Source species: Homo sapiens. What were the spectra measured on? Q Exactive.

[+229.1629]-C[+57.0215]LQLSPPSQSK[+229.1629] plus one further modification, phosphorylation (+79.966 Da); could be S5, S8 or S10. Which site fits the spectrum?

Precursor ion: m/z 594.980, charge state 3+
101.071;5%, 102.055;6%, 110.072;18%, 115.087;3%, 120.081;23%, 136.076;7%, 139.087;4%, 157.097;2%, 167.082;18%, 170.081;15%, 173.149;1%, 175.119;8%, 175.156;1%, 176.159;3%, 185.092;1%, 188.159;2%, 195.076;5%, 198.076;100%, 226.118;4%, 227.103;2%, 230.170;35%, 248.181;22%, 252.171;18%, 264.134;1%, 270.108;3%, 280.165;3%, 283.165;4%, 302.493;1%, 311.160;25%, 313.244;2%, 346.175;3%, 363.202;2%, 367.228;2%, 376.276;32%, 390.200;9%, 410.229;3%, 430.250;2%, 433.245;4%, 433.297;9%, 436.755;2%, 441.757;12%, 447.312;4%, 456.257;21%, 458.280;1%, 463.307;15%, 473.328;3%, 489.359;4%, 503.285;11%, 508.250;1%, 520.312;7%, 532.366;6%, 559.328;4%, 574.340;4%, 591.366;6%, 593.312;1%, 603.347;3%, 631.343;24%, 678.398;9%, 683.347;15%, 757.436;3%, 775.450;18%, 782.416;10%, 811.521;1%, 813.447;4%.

S5 is the site: [+229.1629]-C[+57.0215]LQLS[+79.9663]PPSQSK[+229.1629]. The signal assigned to y6++ at 436.755, y4 at 678.398 and y5 at 775.450 is compatible with S5 and not with S8. The fragment evidence, y2 at 463.307, y4 at 678.398 and y5 at 775.450, agrees with S5 but not with S10.

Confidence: 99%
Matched peaks: imm. Q 101.071 | intact tag 230.170 | y1 376.276 | b1 390.200 | y6++ 436.755 | y2 463.307 | b2 503.285 | y3-NH3 574.340 | y3 591.366 | a3 603.347 | b3 631.343 | y4 678.398 | y5-H2O 757.436 | y5 775.450 | b5-H3PO4 813.447